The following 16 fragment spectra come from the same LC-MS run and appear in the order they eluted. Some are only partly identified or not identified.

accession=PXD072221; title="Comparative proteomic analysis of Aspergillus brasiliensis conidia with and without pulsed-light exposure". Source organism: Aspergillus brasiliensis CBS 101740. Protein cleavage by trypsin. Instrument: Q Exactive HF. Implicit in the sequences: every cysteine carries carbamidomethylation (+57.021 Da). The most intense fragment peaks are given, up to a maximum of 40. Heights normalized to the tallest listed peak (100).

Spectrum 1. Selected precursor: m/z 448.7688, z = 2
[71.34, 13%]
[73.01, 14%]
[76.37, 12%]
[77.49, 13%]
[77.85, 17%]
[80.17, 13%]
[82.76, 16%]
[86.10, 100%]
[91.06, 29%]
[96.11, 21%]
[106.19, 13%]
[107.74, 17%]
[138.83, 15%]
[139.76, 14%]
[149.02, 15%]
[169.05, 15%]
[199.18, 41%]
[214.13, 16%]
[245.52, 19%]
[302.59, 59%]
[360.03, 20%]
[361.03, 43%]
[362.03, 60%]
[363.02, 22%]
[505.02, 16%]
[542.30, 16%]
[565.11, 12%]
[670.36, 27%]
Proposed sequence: IIQNGPVR
Confidence in the match: highly likely, 90%
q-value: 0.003; Observed mass: 895.523 Da
Interpreted peaks:
[71.34, 13%] [?]
[73.01, 14%] [?]
[76.37, 12%] [?]
[77.49, 13%] [?]
[77.85, 17%] [?]
[80.17, 13%] [?]
[82.76, 16%] [?]
[86.10, 100%] [imm. L/I]
[91.06, 29%] [?]
[96.11, 21%] [?]
[106.19, 13%] [?]
[107.74, 17%] [?]
[138.83, 15%] [?]
[139.76, 14%] [?]
[149.02, 15%] [?]
[169.05, 15%] [?]
[199.18, 41%] [a2]
[214.13, 16%] [?]
[245.52, 19%] [?]
[302.59, 59%] [?]
[360.03, 20%] [?]
[361.03, 43%] [?]
[362.03, 60%] [?]
[363.02, 22%] [?]
[505.02, 16%] [?]
[542.30, 16%] [y5]
[565.11, 12%] [?]
[670.36, 27%] [y6]

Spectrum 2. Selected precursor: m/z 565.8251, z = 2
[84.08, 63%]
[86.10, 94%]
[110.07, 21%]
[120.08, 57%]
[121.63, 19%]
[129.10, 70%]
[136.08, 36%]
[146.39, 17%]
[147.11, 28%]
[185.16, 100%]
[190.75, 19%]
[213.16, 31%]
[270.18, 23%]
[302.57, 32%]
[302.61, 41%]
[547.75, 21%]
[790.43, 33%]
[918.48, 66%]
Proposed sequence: VLGATGGVEISK
Confidence in the match: highly likely, 90%
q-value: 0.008; Observed mass: 1129.636 Da
Interpreted peaks:
[84.08, 63%] [imm. K-NH3]
[86.10, 94%] [imm. L/I]
[110.07, 21%] [?]
[120.08, 57%] [?]
[121.63, 19%] [?]
[129.10, 70%] [y1-H2O]
[136.08, 36%] [?]
[146.39, 17%] [?]
[147.11, 28%] [y1]
[185.16, 100%] [a2]
[190.75, 19%] [?]
[213.16, 31%] [b2]
[270.18, 23%] [b3]
[302.57, 32%] [?]
[302.61, 41%] [?]
[547.75, 21%] [?]
[790.43, 33%] [y8]
[918.48, 66%] [y10]

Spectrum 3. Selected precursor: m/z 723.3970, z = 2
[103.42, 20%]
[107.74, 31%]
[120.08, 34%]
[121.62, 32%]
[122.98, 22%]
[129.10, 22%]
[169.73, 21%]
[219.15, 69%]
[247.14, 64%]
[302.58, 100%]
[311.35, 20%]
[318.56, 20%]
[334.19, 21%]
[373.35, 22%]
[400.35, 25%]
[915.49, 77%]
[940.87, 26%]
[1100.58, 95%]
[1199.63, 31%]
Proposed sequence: FVVGQGGSQINAIR
Confidence in the match: about even, 60%
Observed mass: 1444.779 Da
Interpreted peaks:
[103.42, 20%] [?]
[107.74, 31%] [?]
[120.08, 34%] [imm. F]
[121.62, 32%] [?]
[122.98, 22%] [?]
[129.10, 22%] [?]
[169.73, 21%] [?]
[219.15, 69%] [a2]
[247.14, 64%] [b2]
[302.58, 100%] [?]
[311.35, 20%] [?]
[318.56, 20%] [?]
[334.19, 21%] [?]
[373.35, 22%] [?]
[400.35, 25%] [?]
[915.49, 77%] [y9]
[940.87, 26%] [?]
[1100.58, 95%] [y11]
[1199.63, 31%] [y12]

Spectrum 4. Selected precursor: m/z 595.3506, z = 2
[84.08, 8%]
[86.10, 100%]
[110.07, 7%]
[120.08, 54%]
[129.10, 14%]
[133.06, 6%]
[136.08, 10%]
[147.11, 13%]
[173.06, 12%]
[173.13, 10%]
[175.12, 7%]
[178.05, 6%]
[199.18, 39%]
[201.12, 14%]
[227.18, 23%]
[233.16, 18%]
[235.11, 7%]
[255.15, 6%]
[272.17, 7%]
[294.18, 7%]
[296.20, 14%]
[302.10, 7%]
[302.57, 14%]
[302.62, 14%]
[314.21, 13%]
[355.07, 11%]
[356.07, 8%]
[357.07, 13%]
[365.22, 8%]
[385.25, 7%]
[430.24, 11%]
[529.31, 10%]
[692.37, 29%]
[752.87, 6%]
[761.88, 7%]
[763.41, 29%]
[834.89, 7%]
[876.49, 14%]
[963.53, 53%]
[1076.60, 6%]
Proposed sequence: ILSLAYVSAPR
Confidence in the match: almost certain, 99%
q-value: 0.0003; Observed mass: 1188.687 Da
Interpreted peaks:
[84.08, 8%] [?]
[86.10, 100%] [imm. L/I]
[110.07, 7%] [?]
[120.08, 54%] [?]
[129.10, 14%] [?]
[133.06, 6%] [?]
[136.08, 10%] [imm. Y]
[147.11, 13%] [?]
[173.06, 12%] [?]
[173.13, 10%] [LS-CO internal]
[175.12, 7%] [y1]
[178.05, 6%] [?]
[199.18, 39%] [a2]
[201.12, 14%] [LS internal]
[227.18, 23%] [b2]
[233.16, 18%] [?]
[235.11, 7%] [AY internal]
[255.15, 6%] [y2-NH3]
[272.17, 7%] [y2]
[294.18, 7%] [?]
[296.20, 14%] [b3-H2O]
[302.10, 7%] [?]
[302.57, 14%] [?]
[302.62, 14%] [?]
[314.21, 13%] [b3]
[355.07, 11%] [?]
[356.07, 8%] [?]
[357.07, 13%] [?]
[365.22, 8%] [?]
[385.25, 7%] [LSLA internal]
[430.24, 11%] [y4]
[529.31, 10%] [y5]
[692.37, 29%] [y6]
[752.87, 6%] [?]
[761.88, 7%] [?]
[763.41, 29%] [y7]
[834.89, 7%] [?]
[876.49, 14%] [y8]
[963.53, 53%] [y9]
[1076.60, 6%] [y10]

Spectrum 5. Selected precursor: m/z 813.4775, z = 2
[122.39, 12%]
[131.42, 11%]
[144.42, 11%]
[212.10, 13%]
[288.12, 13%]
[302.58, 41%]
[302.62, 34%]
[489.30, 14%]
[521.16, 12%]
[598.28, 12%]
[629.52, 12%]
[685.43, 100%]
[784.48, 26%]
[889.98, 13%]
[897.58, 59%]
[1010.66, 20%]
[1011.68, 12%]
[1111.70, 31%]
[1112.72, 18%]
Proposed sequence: VADTQTIIVPVGITAK
Confidence in the match: highly likely, 90%
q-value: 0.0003; Observed mass: 1624.940 Da
Interpreted peaks:
[122.39, 12%] [?]
[131.42, 11%] [?]
[144.42, 11%] [?]
[212.10, 13%] [?]
[288.12, 13%] [ADT internal]
[302.58, 41%] [?]
[302.62, 34%] [?]
[489.30, 14%] [y5]
[521.16, 12%] [?]
[598.28, 12%] [b6-H2O]
[629.52, 12%] [?]
[685.43, 100%] [y7]
[784.48, 26%] [y8]
[889.98, 13%] [?]
[897.58, 59%] [y9]
[1010.66, 20%] [y10]
[1011.68, 12%] [?]
[1111.70, 31%] [y11]
[1112.72, 18%] [?]

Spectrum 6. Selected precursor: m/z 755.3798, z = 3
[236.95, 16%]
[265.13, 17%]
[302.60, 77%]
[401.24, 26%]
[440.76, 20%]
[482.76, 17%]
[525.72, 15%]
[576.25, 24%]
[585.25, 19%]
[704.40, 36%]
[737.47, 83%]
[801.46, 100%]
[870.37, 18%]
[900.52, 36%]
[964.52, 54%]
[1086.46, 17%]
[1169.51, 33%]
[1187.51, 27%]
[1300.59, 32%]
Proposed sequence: TGDVRPDEDTTLYPVM[+15.9949]LGLR
Confidence in the match: about even, 60%
Observed mass: 2263.118 Da
Interpreted peaks:
[236.95, 16%] [?]
[265.13, 17%] [?]
[302.60, 77%] [?]
[401.24, 26%] [y7++]
[440.76, 20%] [?]
[482.76, 17%] [y8++]
[525.72, 15%] [?]
[576.25, 24%] [?]
[585.25, 19%] [b11-H2O++]
[704.40, 36%] [?]
[737.47, 83%] [y7-CH4SO]
[801.46, 100%] [y7]
[870.37, 18%] [?]
[900.52, 36%] [y8-CH4SO]
[964.52, 54%] [y8]
[1086.46, 17%] [b10]
[1169.51, 33%] [b11-H2O]
[1187.51, 27%] [b11]
[1300.59, 32%] [b12]

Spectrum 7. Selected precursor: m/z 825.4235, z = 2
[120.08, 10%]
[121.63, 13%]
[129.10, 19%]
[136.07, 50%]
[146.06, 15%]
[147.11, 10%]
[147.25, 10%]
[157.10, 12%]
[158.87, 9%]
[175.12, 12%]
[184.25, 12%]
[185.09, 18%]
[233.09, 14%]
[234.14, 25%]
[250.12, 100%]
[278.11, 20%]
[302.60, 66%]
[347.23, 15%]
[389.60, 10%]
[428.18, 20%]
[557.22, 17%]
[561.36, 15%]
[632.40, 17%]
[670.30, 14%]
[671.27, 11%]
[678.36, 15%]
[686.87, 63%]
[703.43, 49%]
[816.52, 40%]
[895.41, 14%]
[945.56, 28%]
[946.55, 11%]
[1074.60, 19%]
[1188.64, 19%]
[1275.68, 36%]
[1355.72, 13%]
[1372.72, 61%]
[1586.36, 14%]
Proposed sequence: NYPSNEEIAATLLSK
Confidence in the match: almost certain, 99%
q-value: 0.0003; Observed mass: 1648.832 Da
Interpreted peaks:
[120.08, 10%] [?]
[121.63, 13%] [?]
[129.10, 19%] [y1-H2O]
[136.07, 50%] [imm. Y]
[146.06, 15%] [?]
[147.11, 10%] [y1]
[147.25, 10%] [?]
[157.10, 12%] [PS-CO internal]
[158.87, 9%] [?]
[175.12, 12%] [?]
[184.25, 12%] [?]
[185.09, 18%] [PS internal]
[233.09, 14%] [?]
[234.14, 25%] [y2]
[250.12, 100%] [a2]
[278.11, 20%] [b2]
[302.60, 66%] [?]
[347.23, 15%] [y3]
[389.60, 10%] [?]
[428.18, 20%] [?]
[557.22, 17%] [PSNEE internal]
[561.36, 15%] [y5]
[632.40, 17%] [y6]
[670.30, 14%] [PSNEEI internal]
[671.27, 11%] [?]
[678.36, 15%] [y13-NH3++]
[686.87, 63%] [y13++]
[703.43, 49%] [y7]
[816.52, 40%] [y8]
[895.41, 14%] [?]
[945.56, 28%] [y9]
[946.55, 11%] [?]
[1074.60, 19%] [y10]
[1188.64, 19%] [y11]
[1275.68, 36%] [y12]
[1355.72, 13%] [y13-NH3]
[1372.72, 61%] [y13]
[1586.36, 14%] [?]

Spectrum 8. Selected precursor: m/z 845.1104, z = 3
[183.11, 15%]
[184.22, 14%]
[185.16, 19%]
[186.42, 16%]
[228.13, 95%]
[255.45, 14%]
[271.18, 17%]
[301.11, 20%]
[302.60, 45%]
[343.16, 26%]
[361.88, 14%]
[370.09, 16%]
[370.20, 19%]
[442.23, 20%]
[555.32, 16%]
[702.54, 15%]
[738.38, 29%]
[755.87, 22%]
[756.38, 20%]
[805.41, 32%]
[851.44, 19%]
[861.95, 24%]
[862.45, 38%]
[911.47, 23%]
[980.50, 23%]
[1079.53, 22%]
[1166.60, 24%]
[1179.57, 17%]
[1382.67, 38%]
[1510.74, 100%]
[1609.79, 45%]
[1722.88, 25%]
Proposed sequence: GVAAANDLVLVGASESVEIYKDGQK
Confidence in the match: highly likely, 90%
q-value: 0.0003; Observed mass: 2532.309 Da
Interpreted peaks:
[183.11, 15%] [?]
[184.22, 14%] [?]
[185.16, 19%] [?]
[186.42, 16%] [?]
[228.13, 95%] [b3]
[255.45, 14%] [?]
[271.18, 17%] [?]
[301.11, 20%] [AND internal]
[302.60, 45%] [?]
[343.16, 26%] [NDL internal]
[361.88, 14%] [?]
[370.09, 16%] [?]
[370.20, 19%] [b5]
[442.23, 20%] [?]
[555.32, 16%] [?]
[702.54, 15%] [?]
[738.38, 29%] [y6]
[755.87, 22%] [y14++]
[756.38, 20%] [?]
[805.41, 32%] [y15++]
[851.44, 19%] [?]
[861.95, 24%] [y16++]
[862.45, 38%] [y16++ 13C]
[911.47, 23%] [y17++]
[980.50, 23%] [y8]
[1079.53, 22%] [?]
[1166.60, 24%] [y10]
[1179.57, 17%] [?]
[1382.67, 38%] [y12]
[1510.74, 100%] [y14]
[1609.79, 45%] [y15]
[1722.88, 25%] [y16]

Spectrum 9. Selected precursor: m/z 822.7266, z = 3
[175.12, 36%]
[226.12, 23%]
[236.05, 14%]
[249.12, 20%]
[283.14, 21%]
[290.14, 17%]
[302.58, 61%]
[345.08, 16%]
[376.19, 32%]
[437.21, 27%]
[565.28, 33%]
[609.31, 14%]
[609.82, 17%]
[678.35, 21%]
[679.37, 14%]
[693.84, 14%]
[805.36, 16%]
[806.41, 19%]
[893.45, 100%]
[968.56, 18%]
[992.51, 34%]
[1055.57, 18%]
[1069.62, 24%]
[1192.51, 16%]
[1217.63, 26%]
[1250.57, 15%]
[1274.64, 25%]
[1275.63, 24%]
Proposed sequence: VGDPFANDTFQGPQVSQLQFDR
Confidence in the match: highly likely, 90%
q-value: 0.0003; Observed mass: 2465.158 Da
Interpreted peaks:
[175.12, 36%] [y1]
[226.12, 23%] [PQ internal]
[236.05, 14%] [?]
[249.12, 20%] [TF internal]
[283.14, 21%] [y4++]
[290.14, 17%] [y2]
[302.58, 61%] [?]
[345.08, 16%] [?]
[376.19, 32%] [?]
[437.21, 27%] [y3]
[565.28, 33%] [y4]
[609.31, 14%] [y10++]
[609.82, 17%] [y10++ 13C]
[678.35, 21%] [y5]
[679.37, 14%] [?]
[693.84, 14%] [?]
[805.36, 16%] [?]
[806.41, 19%] [y6]
[893.45, 100%] [y7]
[968.56, 18%] [?]
[992.51, 34%] [y8]
[1055.57, 18%] [?]
[1069.62, 24%] [?]
[1192.51, 16%] [b11]
[1217.63, 26%] [y10]
[1250.57, 15%] [?]
[1274.64, 25%] [y11]
[1275.63, 24%] [?]

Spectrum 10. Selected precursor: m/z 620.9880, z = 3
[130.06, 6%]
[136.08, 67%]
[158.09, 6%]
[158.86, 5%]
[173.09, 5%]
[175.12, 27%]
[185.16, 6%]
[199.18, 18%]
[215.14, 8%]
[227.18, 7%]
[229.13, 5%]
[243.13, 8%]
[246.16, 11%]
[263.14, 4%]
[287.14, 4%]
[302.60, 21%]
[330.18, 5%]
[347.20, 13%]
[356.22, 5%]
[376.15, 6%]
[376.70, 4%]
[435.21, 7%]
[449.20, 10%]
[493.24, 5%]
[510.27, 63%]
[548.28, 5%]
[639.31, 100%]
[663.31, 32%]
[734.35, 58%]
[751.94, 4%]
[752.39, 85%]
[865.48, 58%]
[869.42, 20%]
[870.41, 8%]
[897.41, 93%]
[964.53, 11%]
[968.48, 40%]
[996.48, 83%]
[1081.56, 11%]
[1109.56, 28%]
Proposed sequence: DRYLDAYVLLEYTAR
Confidence in the match: almost certain, 99%
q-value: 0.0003; Observed mass: 1859.942 Da
Interpreted peaks:
[130.06, 6%] [?]
[136.08, 67%] [imm. Y]
[158.09, 6%] [y1-NH3]
[158.86, 5%] [?]
[173.09, 5%] [TA internal]
[175.12, 27%] [y1]
[185.16, 6%] [?]
[199.18, 18%] [LL-CO internal]
[215.14, 8%] [LE-CO internal]
[227.18, 7%] [LL internal]
[229.13, 5%] [y2-NH3]
[243.13, 8%] [LE internal]
[246.16, 11%] [y2]
[263.14, 4%] [YV internal]
[287.14, 4%] [?]
[302.60, 21%] [?]
[330.18, 5%] [y3-NH3]
[347.20, 13%] [y3]
[356.22, 5%] [LLE internal]
[376.15, 6%] [?]
[376.70, 4%] [y6++]
[435.21, 7%] [?]
[449.20, 10%] [b7++]
[493.24, 5%] [y4-NH3]
[510.27, 63%] [y4]
[548.28, 5%] [b4]
[639.31, 100%] [y5]
[663.31, 32%] [b5]
[734.35, 58%] [b6]
[751.94, 4%] [?]
[752.39, 85%] [y6]
[865.48, 58%] [y7]
[869.42, 20%] [a7]
[870.41, 8%] [?]
[897.41, 93%] [b7]
[964.53, 11%] [?]
[968.48, 40%] [a8]
[996.48, 83%] [b8]
[1081.56, 11%] [a9]
[1109.56, 28%] [b9]

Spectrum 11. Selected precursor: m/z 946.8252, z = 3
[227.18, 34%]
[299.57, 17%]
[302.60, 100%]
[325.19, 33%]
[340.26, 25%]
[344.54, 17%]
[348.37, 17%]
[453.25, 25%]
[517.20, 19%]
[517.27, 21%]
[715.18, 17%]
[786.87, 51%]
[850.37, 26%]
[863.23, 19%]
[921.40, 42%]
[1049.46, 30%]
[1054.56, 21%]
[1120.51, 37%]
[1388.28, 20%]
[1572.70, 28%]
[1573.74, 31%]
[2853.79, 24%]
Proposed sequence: LLLLQGTADEIVPLNQAQAM[+15.9949]ADDVQR
Confidence in the match: highly likely, 90%
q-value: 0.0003; Observed mass: 2837.454 Da
Interpreted peaks:
[227.18, 34%] [b2]
[299.57, 17%] [?]
[302.60, 100%] [?]
[325.19, 33%] [PLN internal]
[340.26, 25%] [b3]
[344.54, 17%] [?]
[348.37, 17%] [?]
[453.25, 25%] [?]
[517.20, 19%] [?]
[517.27, 21%] [y4]
[715.18, 17%] [?]
[786.87, 51%] [y14++]
[850.37, 26%] [y7]
[863.23, 19%] [?]
[921.40, 42%] [y8]
[1049.46, 30%] [y9]
[1054.56, 21%] [b10]
[1120.51, 37%] [y10]
[1388.28, 20%] [?]
[1572.70, 28%] [?]
[1573.74, 31%] [?]
[2853.79, 24%] [?]

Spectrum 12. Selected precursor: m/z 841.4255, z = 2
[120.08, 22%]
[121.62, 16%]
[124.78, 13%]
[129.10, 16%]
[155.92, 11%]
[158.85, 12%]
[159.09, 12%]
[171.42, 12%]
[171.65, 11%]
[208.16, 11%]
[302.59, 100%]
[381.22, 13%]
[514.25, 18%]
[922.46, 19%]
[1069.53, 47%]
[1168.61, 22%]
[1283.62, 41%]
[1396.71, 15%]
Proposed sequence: SPTLDVFFDTIAAER
Confidence in the match: highly likely, 90%
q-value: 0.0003; Observed mass: 1680.836 Da
Interpreted peaks:
[120.08, 22%] [imm. F]
[121.62, 16%] [?]
[124.78, 13%] [?]
[129.10, 16%] [?]
[155.92, 11%] [?]
[158.85, 12%] [?]
[159.09, 12%] [?]
[171.42, 12%] [?]
[171.65, 11%] [?]
[208.16, 11%] [?]
[302.59, 100%] [?]
[381.22, 13%] [b4-H2O]
[514.25, 18%] [b5]
[922.46, 19%] [y8]
[1069.53, 47%] [y9]
[1168.61, 22%] [y10]
[1283.62, 41%] [y11]
[1396.71, 15%] [y12]

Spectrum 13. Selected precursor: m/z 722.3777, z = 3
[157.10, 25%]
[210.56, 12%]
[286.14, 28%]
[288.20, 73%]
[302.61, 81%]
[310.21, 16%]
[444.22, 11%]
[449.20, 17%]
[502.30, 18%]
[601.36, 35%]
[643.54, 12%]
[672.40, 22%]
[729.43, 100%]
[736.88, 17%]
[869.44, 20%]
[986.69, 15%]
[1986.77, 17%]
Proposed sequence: GVEYIFLSNADNLGAVVDLR
Confidence in the match: highly likely, 90%
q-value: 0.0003; Observed mass: 2164.111 Da
Interpreted peaks:
[157.10, 25%] [b2]
[210.56, 12%] [?]
[286.14, 28%] [b3]
[288.20, 73%] [y2]
[302.61, 81%] [?]
[310.21, 16%] [?]
[444.22, 11%] [?]
[449.20, 17%] [b4]
[502.30, 18%] [y4]
[601.36, 35%] [y5]
[643.54, 12%] [?]
[672.40, 22%] [y6]
[729.43, 100%] [y7]
[736.88, 17%] [?]
[869.44, 20%] [?]
[986.69, 15%] [?]
[1986.77, 17%] [?]

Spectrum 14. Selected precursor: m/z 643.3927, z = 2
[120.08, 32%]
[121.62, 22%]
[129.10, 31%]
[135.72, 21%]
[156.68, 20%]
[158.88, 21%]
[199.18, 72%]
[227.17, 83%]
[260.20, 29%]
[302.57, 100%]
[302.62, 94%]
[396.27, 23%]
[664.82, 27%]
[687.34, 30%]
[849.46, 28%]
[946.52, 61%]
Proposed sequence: LILPFLDVDLK
Confidence in the match: highly likely, 90%
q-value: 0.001; Observed mass: 1284.771 Da
Interpreted peaks:
[120.08, 32%] [imm. F]
[121.62, 22%] [?]
[129.10, 31%] [y1-H2O]
[135.72, 21%] [?]
[156.68, 20%] [?]
[158.88, 21%] [?]
[199.18, 72%] [a2]
[227.17, 83%] [b2]
[260.20, 29%] [y2]
[302.57, 100%] [?]
[302.62, 94%] [?]
[396.27, 23%] [?]
[664.82, 27%] [?]
[687.34, 30%] [PFLDVD internal]
[849.46, 28%] [y7]
[946.52, 61%] [y8]

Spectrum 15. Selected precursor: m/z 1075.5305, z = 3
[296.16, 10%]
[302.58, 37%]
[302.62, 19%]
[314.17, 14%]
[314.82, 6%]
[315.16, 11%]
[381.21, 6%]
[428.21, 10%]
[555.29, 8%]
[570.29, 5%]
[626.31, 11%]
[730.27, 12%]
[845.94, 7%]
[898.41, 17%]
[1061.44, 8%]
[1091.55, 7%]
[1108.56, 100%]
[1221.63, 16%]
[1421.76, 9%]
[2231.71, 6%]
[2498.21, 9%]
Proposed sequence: [+42.0106]-ASINPTLSTPANCTADFSLIPIGSQSASFSK
Confidence in the match: highly likely, 90%
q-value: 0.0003; Observed mass: 3223.570 Da
Interpreted peaks:
[296.16, 10%] [b3-H2O]
[302.58, 37%] [?]
[302.62, 19%] [?]
[314.17, 14%] [b3]
[314.82, 6%] [?]
[315.16, 11%] [SIN internal]
[381.21, 6%] [y3]
[428.21, 10%] [b4]
[555.29, 8%] [?]
[570.29, 5%] [PIGSQS internal]
[626.31, 11%] [b6]
[730.27, 12%] [?]
[845.94, 7%] [?]
[898.41, 17%] [y9]
[1061.44, 8%] [?]
[1091.55, 7%] [y11-NH3]
[1108.56, 100%] [y11]
[1221.63, 16%] [y12]
[1421.76, 9%] [y14]
[2231.71, 6%] [?]
[2498.21, 9%] [?]

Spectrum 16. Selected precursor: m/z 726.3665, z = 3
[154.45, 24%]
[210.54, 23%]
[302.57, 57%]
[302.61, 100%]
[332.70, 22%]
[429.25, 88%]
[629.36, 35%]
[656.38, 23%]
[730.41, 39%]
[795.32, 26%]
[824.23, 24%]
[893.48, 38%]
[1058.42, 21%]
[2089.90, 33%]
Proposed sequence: FASFETIVEM[+15.9949]IYTSLPGQK
Confidence in the match: about even, 60%
Observed mass: 2176.078 Da
Interpreted peaks:
[154.45, 24%] [?]
[210.54, 23%] [?]
[302.57, 57%] [?]
[302.61, 100%] [?]
[332.70, 22%] [?]
[429.25, 88%] [y4]
[629.36, 35%] [y6]
[656.38, 23%] [?]
[730.41, 39%] [y7]
[795.32, 26%] [?]
[824.23, 24%] [?]
[893.48, 38%] [y8]
[1058.42, 21%] [?]
[2089.90, 33%] [?]